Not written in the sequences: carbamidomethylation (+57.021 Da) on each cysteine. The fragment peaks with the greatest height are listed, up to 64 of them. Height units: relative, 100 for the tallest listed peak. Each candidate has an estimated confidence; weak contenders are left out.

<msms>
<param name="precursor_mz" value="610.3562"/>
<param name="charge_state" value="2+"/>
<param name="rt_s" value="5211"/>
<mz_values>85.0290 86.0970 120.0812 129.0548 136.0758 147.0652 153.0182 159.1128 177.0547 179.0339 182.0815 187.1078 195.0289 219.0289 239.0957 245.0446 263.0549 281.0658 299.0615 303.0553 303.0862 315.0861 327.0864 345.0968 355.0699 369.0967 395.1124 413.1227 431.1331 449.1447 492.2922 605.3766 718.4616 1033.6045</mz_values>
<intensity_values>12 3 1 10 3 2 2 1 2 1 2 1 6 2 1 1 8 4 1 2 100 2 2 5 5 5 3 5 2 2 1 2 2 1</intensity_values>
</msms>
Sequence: VSSDILLAVFR
Confidence: probable
Other candidates: nothing close
Modifications: none | Chemical formula: C56H94N14O16 | Error: +0.5 ppm | Matched intensity: 7% | Bonds covered: 4 of 10 | Measured neutral mass: 1218.698 Da | Order not shown by the fragments: V1-S2, S3-I5, A8-R11
Ion assignments: immonium L/I (86.0970), immonium F (120.0812), a2 (159.1128), b2 (187.1078), y4 (492.2922), y5 (605.3766), y6 (718.4616), y9 (1033.6045)

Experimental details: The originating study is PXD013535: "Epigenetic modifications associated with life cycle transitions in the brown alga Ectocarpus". The biological material was derived from Ectocarpus siliculosus. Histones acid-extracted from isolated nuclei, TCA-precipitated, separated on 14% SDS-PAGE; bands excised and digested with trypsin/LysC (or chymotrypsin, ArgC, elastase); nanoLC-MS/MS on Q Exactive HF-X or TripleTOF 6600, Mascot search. Sample details: strain: Ec32; material: histones from isolated nuclei; extract: acid-extracted histones, SDS-PAGE gel band, protease digest. The proteins underwent trypsin digestion. Recorded with HCD fragmentation (instrument: Q Exactive HF-X).